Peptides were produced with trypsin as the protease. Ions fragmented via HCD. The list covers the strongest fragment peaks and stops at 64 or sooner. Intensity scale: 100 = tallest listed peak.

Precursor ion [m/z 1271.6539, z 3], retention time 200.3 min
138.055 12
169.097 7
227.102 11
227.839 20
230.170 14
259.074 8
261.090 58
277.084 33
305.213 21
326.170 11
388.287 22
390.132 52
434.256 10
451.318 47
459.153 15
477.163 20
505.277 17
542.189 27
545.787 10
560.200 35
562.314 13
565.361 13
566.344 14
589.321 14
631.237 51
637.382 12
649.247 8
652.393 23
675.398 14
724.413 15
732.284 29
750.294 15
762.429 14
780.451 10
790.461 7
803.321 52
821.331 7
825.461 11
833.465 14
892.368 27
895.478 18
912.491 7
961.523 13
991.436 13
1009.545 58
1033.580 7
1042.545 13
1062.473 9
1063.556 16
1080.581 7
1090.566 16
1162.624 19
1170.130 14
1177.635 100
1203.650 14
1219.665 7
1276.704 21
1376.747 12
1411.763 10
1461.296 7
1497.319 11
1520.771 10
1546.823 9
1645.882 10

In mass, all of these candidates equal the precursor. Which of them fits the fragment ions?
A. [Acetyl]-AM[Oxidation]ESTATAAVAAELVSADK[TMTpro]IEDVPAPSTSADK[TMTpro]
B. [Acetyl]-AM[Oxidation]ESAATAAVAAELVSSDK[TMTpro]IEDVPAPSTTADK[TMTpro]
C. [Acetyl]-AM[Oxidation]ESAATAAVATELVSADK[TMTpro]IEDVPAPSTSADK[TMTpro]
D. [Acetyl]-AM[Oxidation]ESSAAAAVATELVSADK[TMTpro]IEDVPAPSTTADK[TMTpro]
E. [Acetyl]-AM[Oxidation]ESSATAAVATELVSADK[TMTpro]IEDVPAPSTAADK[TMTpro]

Best fit: A

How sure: very strong, 99%
Peak annotations: [(1177.635, "y9"), (1009.545, "y7"), (261.090, "b2"), (390.132, "b3"), (803.321, "b8-H2O"), (631.237, "b6-H2O"), (451.318, "y1"), (560.200, "b5-H2O"), (277.084, "M[Oxidation]E internal"), (732.284, "b7-H2O"), (892.368, "b9"), (1276.704, "y10"), (305.213, "whole tag"), (477.163, "b4"), (505.277, "y7 2+"), (1063.556, "y8-NH3"), (750.294, "b7"), (459.153, "b4-H2O"), (724.413, "y4"), (589.321, "y9 2+"), (566.344, "y2"), (1170.130, "y17 2+"), (991.436, "b10"), (637.382, "y3"), (825.461, "y5"), (1520.771, "y12"), (1411.763, "y22 2+"), (1062.473, "b11"), (259.074, "M[Oxidation]E-H2O internal"), (649.247, "b6"), (1033.580, "y14 2+"), (1219.665, "y18 2+"), (169.097, "PA internal"), (912.491, "y6"), (1080.581, "y8"), (821.331, "b8"), (790.461, "DK[TMTpro]IE internal"), (1461.296, "y23 2+")]